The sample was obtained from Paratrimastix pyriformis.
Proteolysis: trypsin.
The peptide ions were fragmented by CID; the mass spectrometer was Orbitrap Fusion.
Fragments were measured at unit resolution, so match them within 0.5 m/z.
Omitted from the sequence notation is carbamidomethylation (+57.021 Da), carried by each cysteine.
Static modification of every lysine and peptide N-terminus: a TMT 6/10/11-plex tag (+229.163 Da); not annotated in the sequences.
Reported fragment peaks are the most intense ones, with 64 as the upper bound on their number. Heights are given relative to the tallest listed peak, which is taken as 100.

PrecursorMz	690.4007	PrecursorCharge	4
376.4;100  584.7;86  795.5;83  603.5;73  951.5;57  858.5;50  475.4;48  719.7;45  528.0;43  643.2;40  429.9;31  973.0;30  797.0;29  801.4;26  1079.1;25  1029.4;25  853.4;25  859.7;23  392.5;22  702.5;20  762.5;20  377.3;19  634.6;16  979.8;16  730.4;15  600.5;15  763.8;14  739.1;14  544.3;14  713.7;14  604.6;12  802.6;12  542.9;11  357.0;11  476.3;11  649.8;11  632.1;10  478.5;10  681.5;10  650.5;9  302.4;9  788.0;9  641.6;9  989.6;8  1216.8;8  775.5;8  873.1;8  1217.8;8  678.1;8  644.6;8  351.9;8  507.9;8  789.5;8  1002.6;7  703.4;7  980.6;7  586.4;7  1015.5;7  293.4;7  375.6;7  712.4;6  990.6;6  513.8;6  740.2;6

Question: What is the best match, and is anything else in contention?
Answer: SVQVSAGPVLDVDFTQALVQVK
Match probability: 0.99
Alternative assignments: none in contention

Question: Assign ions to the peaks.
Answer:
376.4 → y1+
603.5 → y3+
951.5 → y15++
858.5 → b7+
475.4 → y2+
528.0 → b9++
643.2 → b4+
429.9 → b7++
801.4 → b6+
1079.1 → b19++
1029.4 → b18++
853.4 → y13++
859.7 → b7+ iso1
702.5 → y4+
377.3 → y1+ iso1
979.8 → y16++
730.4 → b5+
739.1 → y11++
544.3 → b3+
604.6 → y3+ iso1
476.3 → y2+ iso1
632.1 → y9++
302.4 → y3++
873.1 → b15++
351.9 → y4++
507.9 → y7++
703.4 → y4+ iso1
586.4 → y3-NH3+
1015.5 → y17++
712.4 → b5-H2O+

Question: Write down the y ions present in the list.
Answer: y1, y2, y3, y4, y7, y9, y11, y13, y15, y16 and y17.

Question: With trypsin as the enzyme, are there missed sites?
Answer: None were missed.

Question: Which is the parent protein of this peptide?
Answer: Nodal modulator 3 (PAPYR_3891, A0ABQ8UQM5), residues 465 to 486.

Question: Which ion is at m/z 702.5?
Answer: m/z 702.5, ion y4+, the last 4 residues (VQVK), charge 1+.